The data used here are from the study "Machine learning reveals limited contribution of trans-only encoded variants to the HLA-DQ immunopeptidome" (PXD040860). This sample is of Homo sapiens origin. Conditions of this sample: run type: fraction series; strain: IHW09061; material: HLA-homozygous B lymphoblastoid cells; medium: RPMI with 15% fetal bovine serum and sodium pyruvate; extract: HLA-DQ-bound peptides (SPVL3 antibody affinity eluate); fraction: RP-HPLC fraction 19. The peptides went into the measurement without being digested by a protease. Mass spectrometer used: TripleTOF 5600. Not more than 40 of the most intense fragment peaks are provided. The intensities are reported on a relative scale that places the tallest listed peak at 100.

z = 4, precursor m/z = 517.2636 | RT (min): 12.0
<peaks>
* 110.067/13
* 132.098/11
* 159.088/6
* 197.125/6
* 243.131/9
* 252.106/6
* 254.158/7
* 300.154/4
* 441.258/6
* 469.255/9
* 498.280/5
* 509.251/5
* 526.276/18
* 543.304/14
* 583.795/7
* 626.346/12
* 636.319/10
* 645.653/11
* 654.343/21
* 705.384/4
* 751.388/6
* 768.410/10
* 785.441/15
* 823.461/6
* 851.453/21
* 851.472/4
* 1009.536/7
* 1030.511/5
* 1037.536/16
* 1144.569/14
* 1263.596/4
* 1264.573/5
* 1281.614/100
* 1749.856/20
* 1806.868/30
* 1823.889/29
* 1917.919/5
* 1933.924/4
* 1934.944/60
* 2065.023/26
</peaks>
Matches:
1. HNTRITQWEDPRSQGQL, confident
Modifications: none; Chemical formula: C87H136N30O29; Theoretical neutral mass: 2065.0089 Da; Mass error: +7.9 ppm; Backbone bonds with an ion: 9 of 16; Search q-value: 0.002; Protein: E3 ubiquitin-protein ligase Itchy homolog (ITCH, Q96J02); Organism: Homo sapiens; Observed mass: 2065.025 Da
Annotated peaks:
243.13 → y2-NH3
252.11 → b2
300.15 → y3-NH3
469.26 → int. PRSQ
509.25 → b4
526.28 → int. PRSQG
583.80 → b9 2+
645.65 → b16 3+
654.34 → int. PRSQGQ
705.38 → b6-H2O
768.41 → y7-NH3
785.44 → y7
823.46 → a7
851.45 → b7
1009.54 → a8
1037.54 → b8
1263.60 → b10-H2O
1264.57 → b10-NH3
1281.61 → b10
1749.86 → b14
1806.87 → b15
1917.92 → b16-NH3
1934.94 → b16